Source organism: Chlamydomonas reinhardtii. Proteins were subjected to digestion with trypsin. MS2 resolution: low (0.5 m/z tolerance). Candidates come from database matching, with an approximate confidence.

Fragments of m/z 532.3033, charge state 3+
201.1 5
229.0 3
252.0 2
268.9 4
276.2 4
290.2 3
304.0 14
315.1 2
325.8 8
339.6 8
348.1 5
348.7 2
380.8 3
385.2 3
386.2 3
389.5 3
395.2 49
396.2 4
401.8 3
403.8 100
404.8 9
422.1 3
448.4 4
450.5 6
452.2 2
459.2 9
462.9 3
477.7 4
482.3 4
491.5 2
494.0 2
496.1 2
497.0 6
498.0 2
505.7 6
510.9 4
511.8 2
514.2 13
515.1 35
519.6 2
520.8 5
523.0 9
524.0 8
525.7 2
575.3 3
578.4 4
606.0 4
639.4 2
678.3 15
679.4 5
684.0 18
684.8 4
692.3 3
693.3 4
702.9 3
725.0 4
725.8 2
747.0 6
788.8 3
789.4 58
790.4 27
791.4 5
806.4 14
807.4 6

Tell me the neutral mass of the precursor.
1593.888 Da, i.e. (m/z − 1.00728) × 3.

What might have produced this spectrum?
DLRPPVQPYTLAPK
Reliability: high, 99%
Runners-up: none close

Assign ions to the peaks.
b7(2+): 403.8
y7: 789.4
y7(2+): 395.2
y7 M+1: 790.4
y12(2+): 684.0
b6: 678.3
b7: 806.4
y8(2+): 459.2
b7 M+1: 807.4
a2: 201.1
b6 M+1: 679.4
b4: 482.3
b2: 229.0
y6: 692.3
b3: 385.2
y3: 315.1

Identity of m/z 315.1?
m/z 315.1 represents y3, namely the last 3 residues (APK), charge 1+.

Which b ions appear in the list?
b2, b3, b4, b6 and b7.